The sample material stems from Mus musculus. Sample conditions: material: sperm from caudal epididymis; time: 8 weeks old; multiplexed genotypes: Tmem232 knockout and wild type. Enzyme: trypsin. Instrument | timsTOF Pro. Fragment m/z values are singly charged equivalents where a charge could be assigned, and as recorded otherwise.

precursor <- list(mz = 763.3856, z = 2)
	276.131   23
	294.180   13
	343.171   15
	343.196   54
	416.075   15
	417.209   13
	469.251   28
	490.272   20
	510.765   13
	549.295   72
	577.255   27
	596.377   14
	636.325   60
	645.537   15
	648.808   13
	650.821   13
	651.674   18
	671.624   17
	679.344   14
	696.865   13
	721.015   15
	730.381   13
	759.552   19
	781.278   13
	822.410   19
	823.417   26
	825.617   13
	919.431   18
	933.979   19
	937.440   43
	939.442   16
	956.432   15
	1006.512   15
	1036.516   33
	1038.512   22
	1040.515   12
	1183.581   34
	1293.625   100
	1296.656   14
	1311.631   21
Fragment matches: y10 (1183.58), y11 +Q (1311.63), b3 +TIQ (343.20), b4 +F (490.27), b9 (1036.52), y11-H2O (1293.63)
Best hit: TIQFSESRSLDSR
P(correct): 0.90
PTMs: none
Molecular formula: C63H104N20O24
Precursor mass error: +2.2 ppm
Backbone bonds with an ion: 4 of 12
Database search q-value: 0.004
Species: Mus musculus
Neutral mass: 1524.757 Da